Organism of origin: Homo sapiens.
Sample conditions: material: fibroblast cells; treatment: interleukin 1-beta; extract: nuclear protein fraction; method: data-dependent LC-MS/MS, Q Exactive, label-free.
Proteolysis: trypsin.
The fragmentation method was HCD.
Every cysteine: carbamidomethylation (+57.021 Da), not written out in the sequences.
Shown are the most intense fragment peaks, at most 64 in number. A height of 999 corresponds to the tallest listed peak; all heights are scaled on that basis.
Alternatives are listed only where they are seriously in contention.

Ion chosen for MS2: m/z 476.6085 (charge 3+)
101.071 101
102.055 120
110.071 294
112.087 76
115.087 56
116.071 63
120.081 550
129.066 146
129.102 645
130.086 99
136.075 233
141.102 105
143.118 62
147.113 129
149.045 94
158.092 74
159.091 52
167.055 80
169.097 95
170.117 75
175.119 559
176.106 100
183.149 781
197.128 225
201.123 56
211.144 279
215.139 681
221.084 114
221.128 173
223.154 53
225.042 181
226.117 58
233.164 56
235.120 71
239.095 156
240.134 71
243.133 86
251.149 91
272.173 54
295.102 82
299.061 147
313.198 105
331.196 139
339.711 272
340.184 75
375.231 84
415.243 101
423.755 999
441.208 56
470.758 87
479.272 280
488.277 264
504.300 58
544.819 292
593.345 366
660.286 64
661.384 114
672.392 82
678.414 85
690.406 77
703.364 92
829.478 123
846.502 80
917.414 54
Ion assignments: 175.119 y1, 678.414 y5, 339.711 y5++, 375.231 y6++, 846.502 y7, 423.755 y7++, 488.277 y8++, 544.819 y9++, 593.345 y10++, 243.133 b2, 340.184 b3, 158.092 y1-NH3, 661.384 y5-NH3, 331.196 y5-NH3++, 829.478 y7-NH3, 415.243 y7-NH3++, 479.272 y8-H2O++, 102.055 a1, 215.139 a2, 141.102 int PA-CO, 169.097 int PA, 183.149 int IP-CO, 211.144 int IP, 223.154 int HL-CO, 235.120 int PH, 251.149 int HL, 504.300 int PHLR, 672.392 int PAPHLR, 110.071 immonium H, 112.087 immonium R-NH3
Suggested sequence: EIPIEPAPHLRR
How sure: 0.99
Modifications: none
Molecular formula: C64H106N20O17
Intensity explained: 61%
Backbone bonds with an ion: 7 of 11
Protein match: E3 ubiquitin-protein ligase Midline-1 (MID1, O15344)
Position in protein: 592-603